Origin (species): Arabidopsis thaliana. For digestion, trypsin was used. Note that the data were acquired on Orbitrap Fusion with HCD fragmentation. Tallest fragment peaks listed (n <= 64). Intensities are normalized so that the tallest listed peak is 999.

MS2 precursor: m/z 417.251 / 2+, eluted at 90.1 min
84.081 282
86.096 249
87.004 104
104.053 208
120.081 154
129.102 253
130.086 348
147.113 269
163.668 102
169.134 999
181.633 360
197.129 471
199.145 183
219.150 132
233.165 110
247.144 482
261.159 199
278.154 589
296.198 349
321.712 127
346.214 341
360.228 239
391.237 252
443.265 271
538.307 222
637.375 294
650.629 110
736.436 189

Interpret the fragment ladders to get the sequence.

The precursor at m/z 417.251, charge 2+, has a neutral mass of 832.487 Da.

The y ladder begins at 19.018 (water plus a proton) and is read from the C-terminus:
y1 147.113: +128.095 = K
y2 278.154: +131.041 = M
y3 391.237: +113.083 = L/I
y4 538.307: +147.070 = F
y5 637.375: +99.068 = V
MH+ - last y ion: 196.12 = maybe P + V; order not shown

b ions read from the N-terminal end; the starting point is a proton (1.007):
b2 197.129: +196.122 = maybe P + V; order not shown
b3 296.198: +99.069 = V
b4 443.265: +147.067 = F
Gap between the last b ion and the whole peptide (MH+, less water): 372.22 = an unresolved gap

Partial sequence: [gap 196.122]VFLMK. Any L could be I.

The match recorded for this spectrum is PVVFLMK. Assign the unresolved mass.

The gap of 196.122 is PV, calculated 196.121.
Peptide mass: 832.488 Da (calculated).

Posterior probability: 99%
Fragment annotation: {"immonium K-NH3": 84.081, "immonium L/I": 86.096, "immonium M": 104.053, "immonium F": 120.081, "y1-H2O": 129.102, "y1-NH3": 130.086, "y1": 147.113, "a2": 169.134, "b2": 197.129, "internal-VV": 199.145, "internal-VF-CO": 219.150, "internal-FL-CO": 233.165, "internal-VF": 247.144, "internal-FL": 261.159, "y2": 278.154, "b3": 296.198, "internal-VVF": 346.214, "internal-VFL": 360.228, "y3": 391.237, "b4": 443.265, "y4": 538.307, "y5": 637.375}